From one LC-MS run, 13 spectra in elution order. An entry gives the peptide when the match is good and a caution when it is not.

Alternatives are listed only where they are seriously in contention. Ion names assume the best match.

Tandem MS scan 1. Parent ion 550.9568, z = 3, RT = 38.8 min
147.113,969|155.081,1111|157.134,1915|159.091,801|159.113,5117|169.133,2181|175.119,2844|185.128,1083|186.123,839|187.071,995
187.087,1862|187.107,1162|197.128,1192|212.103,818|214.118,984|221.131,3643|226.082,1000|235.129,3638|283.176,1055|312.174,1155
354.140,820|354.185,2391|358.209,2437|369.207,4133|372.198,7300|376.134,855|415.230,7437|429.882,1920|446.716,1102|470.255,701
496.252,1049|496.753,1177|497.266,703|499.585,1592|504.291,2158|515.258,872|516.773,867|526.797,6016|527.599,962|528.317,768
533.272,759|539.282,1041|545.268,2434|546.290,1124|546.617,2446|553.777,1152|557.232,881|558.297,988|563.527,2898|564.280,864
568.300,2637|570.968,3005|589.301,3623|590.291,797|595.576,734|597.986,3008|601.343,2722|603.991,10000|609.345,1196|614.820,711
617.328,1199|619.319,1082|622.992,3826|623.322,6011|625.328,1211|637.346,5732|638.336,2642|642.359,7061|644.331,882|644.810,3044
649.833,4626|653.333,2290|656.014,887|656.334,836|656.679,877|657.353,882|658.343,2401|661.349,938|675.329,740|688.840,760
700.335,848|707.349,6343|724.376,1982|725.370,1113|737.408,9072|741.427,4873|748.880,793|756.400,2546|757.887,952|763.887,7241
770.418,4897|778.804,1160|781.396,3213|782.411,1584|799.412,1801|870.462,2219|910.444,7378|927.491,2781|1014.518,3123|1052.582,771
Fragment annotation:
y1 147.113
b4²⁺ 235.129
b3-H2O 354.185
y3 358.209
b3 372.198
y4 415.230
b9-H2O²⁺ 446.716
b10-H2O²⁺ 496.252
b10-H2O²⁺ M+1 496.753
y5 528.317
a6 609.345
y6-NH3 625.328
b6 637.346
b13-H2O²⁺ 638.336
y6 642.359
y14-NH3²⁺ 675.329
b7-NH3 707.349
b7 724.376
y7 741.427
b8 781.396
y8 870.462
b9 910.444
y9 927.491
y10 1014.518
Proposed sequence: RQSPPASGEVNLGPNK, firm, 99%

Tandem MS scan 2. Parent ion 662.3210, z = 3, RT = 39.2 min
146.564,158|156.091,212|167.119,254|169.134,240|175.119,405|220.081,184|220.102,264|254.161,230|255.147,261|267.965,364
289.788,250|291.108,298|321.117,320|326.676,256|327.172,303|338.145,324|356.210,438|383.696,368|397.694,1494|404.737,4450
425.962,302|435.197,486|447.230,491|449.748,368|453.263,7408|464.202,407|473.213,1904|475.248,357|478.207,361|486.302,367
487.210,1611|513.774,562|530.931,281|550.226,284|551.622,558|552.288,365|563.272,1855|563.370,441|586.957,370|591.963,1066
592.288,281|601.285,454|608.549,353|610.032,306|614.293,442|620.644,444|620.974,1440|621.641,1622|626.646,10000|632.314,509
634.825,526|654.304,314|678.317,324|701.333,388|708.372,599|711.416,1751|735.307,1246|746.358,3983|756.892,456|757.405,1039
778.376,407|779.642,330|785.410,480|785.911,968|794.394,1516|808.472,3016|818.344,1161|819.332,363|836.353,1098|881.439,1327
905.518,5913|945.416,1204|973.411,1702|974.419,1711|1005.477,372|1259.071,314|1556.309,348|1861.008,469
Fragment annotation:
y1 175.119
y2-H2O 254.161
y2-NH3 255.147
y6²⁺ 356.210
y7²⁺ 404.737
y8²⁺ 453.263
y4 486.302
y13²⁺ 708.372
y6 711.416
y14²⁺ 756.892
y15²⁺ 785.410
y7 808.472
y8 905.518
Proposed sequence: (+42.01)-QNMGPSGQTHPPPQTLPR, good, 90%

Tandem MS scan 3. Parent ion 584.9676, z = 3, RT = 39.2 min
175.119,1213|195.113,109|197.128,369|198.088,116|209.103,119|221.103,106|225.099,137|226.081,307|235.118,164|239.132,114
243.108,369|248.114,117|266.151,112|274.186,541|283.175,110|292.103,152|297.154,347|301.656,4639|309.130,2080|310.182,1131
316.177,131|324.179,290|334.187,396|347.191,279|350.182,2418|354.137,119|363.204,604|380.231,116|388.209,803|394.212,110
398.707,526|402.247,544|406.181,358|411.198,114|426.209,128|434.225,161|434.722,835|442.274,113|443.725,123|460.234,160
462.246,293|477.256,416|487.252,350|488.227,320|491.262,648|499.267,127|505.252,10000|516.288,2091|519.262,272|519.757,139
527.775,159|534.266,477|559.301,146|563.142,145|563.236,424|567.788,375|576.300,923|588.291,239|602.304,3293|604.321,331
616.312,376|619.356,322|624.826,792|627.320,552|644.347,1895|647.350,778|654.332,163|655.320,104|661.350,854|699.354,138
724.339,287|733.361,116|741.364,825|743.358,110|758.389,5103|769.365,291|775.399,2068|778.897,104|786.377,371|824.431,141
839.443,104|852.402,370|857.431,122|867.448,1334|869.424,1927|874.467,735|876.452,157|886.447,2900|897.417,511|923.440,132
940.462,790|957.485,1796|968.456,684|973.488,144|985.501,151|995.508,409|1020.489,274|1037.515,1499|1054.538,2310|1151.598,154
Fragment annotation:
y1 175.119
int. PP 195.113
int. PV 197.128
int. HP 235.118
int. QN 243.108
int. PPA 266.151
y2 274.186
b2-NH3 292.103
int. PAQ 297.154
b5²⁺ 301.656
b2 309.130
int. HPV 334.187
b6²⁺ 350.182
int. PPPA 363.204
b7²⁺ 398.707
y3 402.247
b3 406.181
int. PAQN 411.198
b8²⁺ 434.225
y7²⁺ 443.725
a4 477.256
b4-NH3 488.227
int. PPPAQ 491.262
y4-NH3 499.267
b4 505.252
y4 516.288
y9-NH3²⁺ 519.262
y9²⁺ 527.775
y10-NH3²⁺ 567.788
y10²⁺ 576.300
b5 602.304
y11-NH3²⁺ 616.312
y11²⁺ 624.826
y5-NH3 627.320
y5 644.347
b6 699.354
y6-NH3 741.364
y6 758.389
b8 867.448
y7-NH3 869.424
y7 886.447
y8-NH3 940.462
y8 957.485
b9 995.508
y9-NH3 1037.515
y9 1054.538
y10 1151.598
Proposed sequence: (+43.01)-QHPVPPPAQNQNQVR, firm, 99%

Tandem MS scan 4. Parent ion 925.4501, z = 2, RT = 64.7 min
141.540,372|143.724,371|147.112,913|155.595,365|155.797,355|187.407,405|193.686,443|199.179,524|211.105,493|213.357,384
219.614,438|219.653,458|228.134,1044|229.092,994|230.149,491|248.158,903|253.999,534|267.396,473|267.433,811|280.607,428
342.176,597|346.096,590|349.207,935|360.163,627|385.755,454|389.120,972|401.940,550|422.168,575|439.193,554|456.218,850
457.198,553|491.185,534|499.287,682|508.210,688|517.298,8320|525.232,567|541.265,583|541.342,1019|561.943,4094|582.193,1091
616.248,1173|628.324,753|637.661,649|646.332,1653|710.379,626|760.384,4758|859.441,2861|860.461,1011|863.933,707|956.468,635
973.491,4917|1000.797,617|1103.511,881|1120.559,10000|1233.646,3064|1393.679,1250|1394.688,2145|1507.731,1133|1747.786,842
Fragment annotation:
y1 147.112
b2-NH3 211.105
b2 228.134
int. NN 229.092
y2-H2O 230.149
y2 248.158
b3 342.176
y3 349.207
int. NNC(+57.02) 389.120
b4-NH3 439.193
b4 456.218
y5-H2O 499.287
y5 517.298
b5 616.248
y6-H2O 628.324
y6 646.332
y7 760.384
y8 859.441
y9-NH3 956.468
y9 973.491
y10 1120.559
y11 1233.646
y12 1393.679
y12 M+1 1394.688
y13 1507.731
Proposed sequence: INNNC(+57.02)IFNVNEPATTK at M+1, good, 90%

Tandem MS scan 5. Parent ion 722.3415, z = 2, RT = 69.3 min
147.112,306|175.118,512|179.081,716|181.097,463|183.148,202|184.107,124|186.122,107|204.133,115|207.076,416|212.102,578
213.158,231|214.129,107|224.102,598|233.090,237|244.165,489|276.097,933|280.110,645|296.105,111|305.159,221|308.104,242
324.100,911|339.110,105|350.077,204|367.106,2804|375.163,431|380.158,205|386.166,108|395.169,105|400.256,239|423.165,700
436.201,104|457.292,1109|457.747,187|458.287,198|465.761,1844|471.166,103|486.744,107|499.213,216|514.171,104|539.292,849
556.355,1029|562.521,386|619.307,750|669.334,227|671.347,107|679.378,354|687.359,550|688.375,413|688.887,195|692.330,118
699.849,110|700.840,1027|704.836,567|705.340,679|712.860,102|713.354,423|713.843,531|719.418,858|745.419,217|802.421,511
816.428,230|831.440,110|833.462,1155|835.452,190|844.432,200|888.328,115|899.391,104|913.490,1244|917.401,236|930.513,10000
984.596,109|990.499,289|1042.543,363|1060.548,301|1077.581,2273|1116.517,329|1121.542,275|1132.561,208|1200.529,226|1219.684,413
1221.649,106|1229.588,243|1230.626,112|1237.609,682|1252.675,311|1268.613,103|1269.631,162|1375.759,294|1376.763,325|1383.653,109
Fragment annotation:
y1 147.112
a1 179.081
int. PN-CO 184.107
b1 207.076
int. PN 212.102
int. GR 214.129
y2 244.165
int. C(+57.02)F-CO 280.110
int. C(+57.02)F 308.104
a2 339.110
b2 367.106
int. PNY 375.163
y4 457.292
y8²⁺ 465.761
b3 514.171
y9²⁺ 539.292
y5 556.355
y10²⁺ 619.307
int. PNYVGR 687.359
y6 719.418
y7-NH3 816.428
y7 833.462
b6 888.328
y8-NH3 913.490
y8 930.513
y9-NH3 1060.548
y9 1077.581
b9 1200.529
y10 1237.609
Proposed sequence: (+43.01)-YC(+57.02)FPNYVGRPK, good, 90%

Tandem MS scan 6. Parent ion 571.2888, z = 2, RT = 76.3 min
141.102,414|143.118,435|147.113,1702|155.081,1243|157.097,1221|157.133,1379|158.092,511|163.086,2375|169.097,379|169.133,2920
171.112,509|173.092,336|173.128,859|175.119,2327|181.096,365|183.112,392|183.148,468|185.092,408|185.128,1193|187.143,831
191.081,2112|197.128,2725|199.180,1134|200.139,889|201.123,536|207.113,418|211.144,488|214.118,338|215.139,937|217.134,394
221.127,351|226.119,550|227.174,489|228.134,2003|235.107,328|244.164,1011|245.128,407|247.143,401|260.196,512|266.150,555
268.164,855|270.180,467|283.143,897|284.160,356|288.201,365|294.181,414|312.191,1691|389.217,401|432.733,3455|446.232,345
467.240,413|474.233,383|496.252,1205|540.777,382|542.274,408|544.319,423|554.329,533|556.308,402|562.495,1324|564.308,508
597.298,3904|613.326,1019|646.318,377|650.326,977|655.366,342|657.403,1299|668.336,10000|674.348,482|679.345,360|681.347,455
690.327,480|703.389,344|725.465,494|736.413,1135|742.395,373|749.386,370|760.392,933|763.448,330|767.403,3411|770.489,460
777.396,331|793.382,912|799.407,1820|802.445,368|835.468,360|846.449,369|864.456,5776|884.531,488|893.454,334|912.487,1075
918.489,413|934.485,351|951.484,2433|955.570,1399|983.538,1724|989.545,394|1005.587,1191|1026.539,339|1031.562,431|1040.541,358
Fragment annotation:
int. VA-CO 143.118
int. AT-H2O 155.081
int. SP-CO 157.097
y1-NH3 158.092
a1 163.086
int. PV-CO 169.133
int. VA 171.112
int. AT 173.092
y1 175.119
int. SP 185.092
b1 191.081
int. PV 197.128
int. SPV-H2O 266.150
int. PVA 268.164
int. SPV 284.160
y8²⁺ 432.733
y9-H2O²⁺ 467.240
b4 474.233
y4 496.252
y5 597.298
b6 646.318
y6-H2O 650.326
y6 668.336
y7-H2O 749.386
y7 767.403
y8-H2O 846.449
y8 864.456
y9 951.484
Proposed sequence: (+43.01)-FSPVATASYR, good, 90%

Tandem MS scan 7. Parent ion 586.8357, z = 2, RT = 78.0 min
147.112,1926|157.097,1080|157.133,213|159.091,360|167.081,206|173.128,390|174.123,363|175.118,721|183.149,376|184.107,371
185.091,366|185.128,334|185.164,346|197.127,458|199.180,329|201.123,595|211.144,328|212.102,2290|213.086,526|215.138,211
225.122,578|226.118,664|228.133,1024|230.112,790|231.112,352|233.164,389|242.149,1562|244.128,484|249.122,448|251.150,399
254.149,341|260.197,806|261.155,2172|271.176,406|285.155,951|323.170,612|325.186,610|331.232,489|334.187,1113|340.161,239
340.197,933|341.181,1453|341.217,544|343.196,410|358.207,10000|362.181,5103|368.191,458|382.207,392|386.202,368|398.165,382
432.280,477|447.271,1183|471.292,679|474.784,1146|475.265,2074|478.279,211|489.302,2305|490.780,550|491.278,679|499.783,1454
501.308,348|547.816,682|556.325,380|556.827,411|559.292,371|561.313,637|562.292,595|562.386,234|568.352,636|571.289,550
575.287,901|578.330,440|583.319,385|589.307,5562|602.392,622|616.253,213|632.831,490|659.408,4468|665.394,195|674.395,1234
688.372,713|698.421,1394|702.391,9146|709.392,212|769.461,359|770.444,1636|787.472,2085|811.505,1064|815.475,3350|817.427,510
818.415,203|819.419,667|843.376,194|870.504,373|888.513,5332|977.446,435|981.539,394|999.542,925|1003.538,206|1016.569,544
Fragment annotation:
y1 147.112
b1 157.097
int. GTA-H2O 212.102
int. GLG 228.133
int. GTA 230.112
y2 260.197
b2 285.155
y3 331.232
int. LGTA 343.196
a3 358.207
b3-H2O 368.191
b3 386.202
y4 432.280
y5-H2O 471.292
y5 489.302
y10-H2O²⁺ 499.783
y7 659.408
y8-H2O 769.461
y8-NH3 770.444
y8 787.472
y9-H2O 870.504
y9 888.513
y10-NH3 999.542
y10 1016.569
Proposed sequence: (+43.01)-LQTQGLGTALK, firm, 99%

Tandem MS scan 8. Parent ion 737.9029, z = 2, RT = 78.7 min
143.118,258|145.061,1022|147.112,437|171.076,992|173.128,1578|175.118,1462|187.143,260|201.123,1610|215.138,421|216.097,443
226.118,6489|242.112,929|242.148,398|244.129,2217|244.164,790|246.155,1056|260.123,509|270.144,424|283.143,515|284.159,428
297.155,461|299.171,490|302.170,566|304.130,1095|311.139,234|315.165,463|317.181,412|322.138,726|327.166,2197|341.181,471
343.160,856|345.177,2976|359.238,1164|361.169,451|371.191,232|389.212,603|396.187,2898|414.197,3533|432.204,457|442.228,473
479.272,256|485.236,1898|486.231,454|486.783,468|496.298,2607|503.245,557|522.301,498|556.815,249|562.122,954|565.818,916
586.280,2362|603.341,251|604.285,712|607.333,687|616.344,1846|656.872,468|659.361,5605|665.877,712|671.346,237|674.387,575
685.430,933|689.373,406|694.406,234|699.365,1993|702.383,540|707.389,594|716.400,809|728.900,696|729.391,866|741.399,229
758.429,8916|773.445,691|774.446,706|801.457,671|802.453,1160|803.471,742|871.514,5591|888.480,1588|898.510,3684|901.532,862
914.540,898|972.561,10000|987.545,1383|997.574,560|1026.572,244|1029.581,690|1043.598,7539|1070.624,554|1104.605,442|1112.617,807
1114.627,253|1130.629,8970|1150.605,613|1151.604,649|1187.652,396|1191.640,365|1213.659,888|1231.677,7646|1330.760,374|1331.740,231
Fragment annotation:
b1 145.061
int. VT-CO 173.128
y1 175.118
int. TI-CO 187.143
int. VT 201.123
int. TI 215.138
b2-H2O 226.118
int. TSA-H2O 242.112
b2 244.129
y2 246.155
int. TSA 260.123
a3 317.181
b3-H2O 327.166
b3 345.177
y3 359.238
int. TSAT 361.169
b4-H2O 414.197
b4 432.204
y4-NH3 479.272
b5-H2O 485.236
y8²⁺ 486.783
y4 496.298
b5 503.245
y9²⁺ 522.301
y10-H2O²⁺ 556.815
y10²⁺ 565.818
b6-H2O 586.280
y11-H2O²⁺ 607.333
y11²⁺ 616.344
y12-H2O²⁺ 656.872
y5 659.361
y12²⁺ 665.877
b7-H2O 699.365
parent-H2O²⁺ 728.900
parent-NH3²⁺ 729.391
y6-NH3 741.399
y6 758.429
y7 871.514
y8 972.561
y9-NH3 1026.572
y9 1043.598
y10-H2O 1112.617
y10 1130.629
y11-H2O 1213.659
y11 1231.677
Proposed sequence: (+43.01)-TVTSATIVYHLAR, firm, 99%

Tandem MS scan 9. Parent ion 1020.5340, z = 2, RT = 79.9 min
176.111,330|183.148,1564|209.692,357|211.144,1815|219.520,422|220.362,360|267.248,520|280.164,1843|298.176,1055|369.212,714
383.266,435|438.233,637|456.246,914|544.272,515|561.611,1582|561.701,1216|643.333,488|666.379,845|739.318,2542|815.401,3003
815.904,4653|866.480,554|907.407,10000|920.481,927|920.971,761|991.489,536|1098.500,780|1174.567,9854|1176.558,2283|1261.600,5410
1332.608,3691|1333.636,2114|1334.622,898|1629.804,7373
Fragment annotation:
int. PL-CO 183.148
int. PL 211.144
b3-H2O 280.164
b3 298.176
int. PSLA 369.212
int. PSLAS 456.246
y6 739.318
y16²⁺ 815.401
y16²⁺ M+1 815.904
y8 907.407
y18²⁺ 920.481
y11 1174.567
y12 1261.600
y16 1629.804
Proposed sequence: VTPLPSLASPAVPAPGYC(+57.02)SR, good, 90%

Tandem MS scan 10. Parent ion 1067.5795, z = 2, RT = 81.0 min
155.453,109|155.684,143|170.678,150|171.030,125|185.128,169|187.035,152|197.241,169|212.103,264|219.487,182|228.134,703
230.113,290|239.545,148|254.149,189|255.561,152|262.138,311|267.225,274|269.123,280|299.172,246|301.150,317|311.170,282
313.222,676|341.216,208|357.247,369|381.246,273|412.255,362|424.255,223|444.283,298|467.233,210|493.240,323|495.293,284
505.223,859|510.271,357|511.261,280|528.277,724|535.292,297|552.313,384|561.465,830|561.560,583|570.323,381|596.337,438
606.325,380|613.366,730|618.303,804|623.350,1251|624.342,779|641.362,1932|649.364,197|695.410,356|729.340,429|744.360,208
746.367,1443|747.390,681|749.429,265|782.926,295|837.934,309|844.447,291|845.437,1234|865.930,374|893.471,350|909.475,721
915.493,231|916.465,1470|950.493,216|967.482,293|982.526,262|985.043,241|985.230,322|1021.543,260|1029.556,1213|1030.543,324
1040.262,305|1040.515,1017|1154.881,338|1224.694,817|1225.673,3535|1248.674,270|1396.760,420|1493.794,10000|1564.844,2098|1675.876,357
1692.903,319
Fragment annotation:
int. LA 185.128
int. NP 212.103
b3 228.134
int. TQ 230.113
y2 262.138
int. PGN 269.123
int. AVQ 299.172
int. TQA 301.150
int. NPV 311.170
a4 313.222
b4 341.216
int. PVLA 381.246
int. LAVQ 412.255
b5-H2O 424.255
y4 505.223
b6-H2O 552.313
b6 570.323
a7 613.366
y5 618.303
b7-H2O 623.350
b7-NH3 624.342
b7 641.362
y6-NH3 729.340
y6 746.367
y14²⁺ 747.390
y15²⁺ 782.926
y16-H2O²⁺ 837.934
y7 845.437
b10 909.475
y8 916.465
y19²⁺ 982.526
y9 1029.556
y11 1225.673
y13 1396.760
y14 1493.794
y15 1564.844
y16-NH3 1675.876
y16 1692.903
Proposed sequence: LGGLTQAPGNPVLAVQINQ(+0.98)DK, tentative, 55%; LGGLTQAPGNPVLAVQIN(+0.98)QDK, tentative, 45%
The site of the modification is ambiguous.

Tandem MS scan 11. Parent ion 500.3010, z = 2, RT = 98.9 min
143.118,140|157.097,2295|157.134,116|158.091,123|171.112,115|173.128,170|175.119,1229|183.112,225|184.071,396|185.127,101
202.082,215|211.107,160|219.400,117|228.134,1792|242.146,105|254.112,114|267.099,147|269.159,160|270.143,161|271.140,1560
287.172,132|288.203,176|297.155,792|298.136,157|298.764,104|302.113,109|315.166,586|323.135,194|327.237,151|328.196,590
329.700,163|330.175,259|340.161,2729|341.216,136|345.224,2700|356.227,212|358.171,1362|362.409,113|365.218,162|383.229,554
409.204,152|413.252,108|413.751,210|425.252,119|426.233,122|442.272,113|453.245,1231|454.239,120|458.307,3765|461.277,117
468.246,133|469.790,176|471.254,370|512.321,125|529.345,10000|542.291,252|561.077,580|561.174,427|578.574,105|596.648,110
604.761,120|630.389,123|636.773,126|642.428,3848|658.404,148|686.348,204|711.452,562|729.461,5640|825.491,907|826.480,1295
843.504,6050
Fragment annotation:
int. IG-CO 143.118
b1 157.097
int. LA-CO 157.134
y1-NH3 158.091
int. IG 171.112
y1 175.119
int. NS-H2O 184.071
int. LA 185.127
int. NS 202.082
b2-NH3 254.112
b2 271.140
y2 288.203
int. NSL-H2O 297.155
int. NSL 315.166
y3-NH3 328.196
a3 330.175
b3-H2O 340.161
y3 345.224
y7-H2O²⁺ 356.227
b3 358.171
y8-H2O²⁺ 413.252
b4-H2O 453.245
y4 458.307
b4 471.254
y5-NH3 512.321
y5 529.345
b5 542.291
y6 642.428
y7-H2O 711.452
y7 729.461
y8-NH3 826.480
y8 843.504
Proposed sequence: (+43.01)-LNSLAIGLR, firm, 99%

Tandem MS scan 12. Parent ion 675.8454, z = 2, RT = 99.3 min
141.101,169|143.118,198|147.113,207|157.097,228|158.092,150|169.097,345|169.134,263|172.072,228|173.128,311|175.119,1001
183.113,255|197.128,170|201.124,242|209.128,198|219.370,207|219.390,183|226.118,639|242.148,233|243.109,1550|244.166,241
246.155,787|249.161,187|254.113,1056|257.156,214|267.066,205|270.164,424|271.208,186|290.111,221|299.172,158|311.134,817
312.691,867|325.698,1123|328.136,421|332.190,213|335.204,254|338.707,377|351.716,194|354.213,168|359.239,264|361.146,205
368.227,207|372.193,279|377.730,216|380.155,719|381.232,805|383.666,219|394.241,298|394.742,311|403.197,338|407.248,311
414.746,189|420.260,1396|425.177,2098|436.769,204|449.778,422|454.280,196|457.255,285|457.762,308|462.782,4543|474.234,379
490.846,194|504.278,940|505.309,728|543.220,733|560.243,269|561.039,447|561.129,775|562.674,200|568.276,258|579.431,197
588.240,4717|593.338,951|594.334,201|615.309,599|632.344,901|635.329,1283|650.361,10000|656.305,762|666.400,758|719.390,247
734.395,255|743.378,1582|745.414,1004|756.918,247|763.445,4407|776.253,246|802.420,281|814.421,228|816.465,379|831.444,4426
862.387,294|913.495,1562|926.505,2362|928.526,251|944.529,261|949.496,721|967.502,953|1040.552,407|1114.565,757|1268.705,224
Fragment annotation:
y1-NH3 158.092
int. GN 172.072
y1 175.119
a3 226.118
int. AGN 243.109
y2 246.155
b3 254.113
b4 311.134
y3 359.239
b5 425.177
a6 560.243
b6 588.240
y5 593.338
y6-H2O 632.344
y6 650.361
y7 763.445
y8 926.505
y9 1040.552
Proposed sequence: (-17.03)-QAAGNYIGSFLAR, firm, 99%

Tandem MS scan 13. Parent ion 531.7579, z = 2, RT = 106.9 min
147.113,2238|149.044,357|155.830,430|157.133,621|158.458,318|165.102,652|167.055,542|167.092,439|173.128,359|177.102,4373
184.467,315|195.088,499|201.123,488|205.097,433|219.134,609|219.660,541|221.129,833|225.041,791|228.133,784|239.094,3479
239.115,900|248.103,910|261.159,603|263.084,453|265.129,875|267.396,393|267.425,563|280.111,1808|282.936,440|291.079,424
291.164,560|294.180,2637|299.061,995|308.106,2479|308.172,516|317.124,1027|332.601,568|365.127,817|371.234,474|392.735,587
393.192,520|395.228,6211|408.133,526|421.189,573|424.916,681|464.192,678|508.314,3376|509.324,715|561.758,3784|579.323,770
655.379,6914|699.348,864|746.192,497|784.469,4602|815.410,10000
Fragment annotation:
y1 147.113
b2 248.103
int. FI 261.159
int. FC(+57.02)-CO 280.111
y2 294.180
int. FC(+57.02) 308.106
y3 395.228
b3 408.133
int. C(+57.02)FI 421.189
y4 508.314
y5 655.379
y6 815.410
Proposed sequence: (+43.01)-GFC(+57.02)FITFK, firm, 99%

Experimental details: Taxonomy: Homo sapiens. The study asks how much of the proteome change seen in cell-cycle-arrested human NB4 myeloid leukemia cells reflects arrest-specific stress rather than normal cell cycle regulation. Cells were arrested in G0/G1 by serum starvation, in S phase by hydroxyurea or in G2 by the CDK1 inhibitor RO-3306, in triplicate. Label-free proteomes were compared with each other and with an earlier elutriation dataset. The sample: strain: NB4; material: cells; medium: RPMI-1640; method: label-free nanoLC-MS/MS, Q Exactive, Top10 HCD. The digestion used trypsin. Fragmentation = HCD.